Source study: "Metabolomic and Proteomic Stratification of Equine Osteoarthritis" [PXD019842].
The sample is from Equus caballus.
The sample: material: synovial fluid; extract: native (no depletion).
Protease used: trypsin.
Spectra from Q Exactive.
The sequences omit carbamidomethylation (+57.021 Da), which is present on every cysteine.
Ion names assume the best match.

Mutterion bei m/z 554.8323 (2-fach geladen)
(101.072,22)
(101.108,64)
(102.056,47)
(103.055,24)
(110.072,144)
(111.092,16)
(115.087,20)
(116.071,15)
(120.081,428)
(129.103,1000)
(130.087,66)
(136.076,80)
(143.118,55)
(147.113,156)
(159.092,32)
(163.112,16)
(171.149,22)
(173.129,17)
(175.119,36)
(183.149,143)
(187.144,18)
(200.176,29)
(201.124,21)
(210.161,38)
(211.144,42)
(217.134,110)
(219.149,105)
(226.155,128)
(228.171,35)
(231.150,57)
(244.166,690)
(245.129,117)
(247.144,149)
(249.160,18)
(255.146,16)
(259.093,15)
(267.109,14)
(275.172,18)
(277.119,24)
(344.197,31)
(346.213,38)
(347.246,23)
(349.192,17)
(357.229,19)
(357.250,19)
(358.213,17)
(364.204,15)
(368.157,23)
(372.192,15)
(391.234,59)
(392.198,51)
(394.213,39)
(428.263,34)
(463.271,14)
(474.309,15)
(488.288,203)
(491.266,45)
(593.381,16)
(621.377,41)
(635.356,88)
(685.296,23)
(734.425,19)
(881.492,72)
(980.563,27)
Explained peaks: 147.113 = y(1)+, 244.166 = y(2)+, 391.234 = y(3)+, 488.288 = y(4)+, 635.356 = y(5)+, 734.425 = y(6)+, 881.492 = y(7)+, 980.563 = y(8)+, 228.171 = b(2)+, 474.309 = b(4)+, 621.377 = b(5)+, 129.103 = y(1)-H2O+, 130.087 = y(1)-NH3+, 226.155 = y(2)-H2O+, 210.161 = b(2)-H2O+, 211.144 = b(2)-NH3+, 357.229 = b(3)-H2O+, 358.213 = b(3)-NH3+, 101.108 = a(1)+, 200.176 = a(2)+, 347.246 = a(3)+, 593.381 = a(5)+, 217.134 = int(FP-CO), 219.149 = int(VF-CO), 245.129 = int(FP), 247.144 = int(VF), 344.197 = int(VFP), 346.213 = int(VFV), 392.198 = int(FPF), 394.213 = int(FVF), 491.266 = int(FVFP), 120.081 = imm. F
Peptide candidates:
1. KVFVFPFPK	high
Mods: none
Formula: C59H85N11O10
Theoretical neutral mass: 1107.6481 Da
Error: +1.8 ppm
Share of listed intensity explained: 79%
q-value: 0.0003
Source protein: Fetuin B (FETUB, F6RRV1)
Protein positions: 341-349
Organism: Equus caballus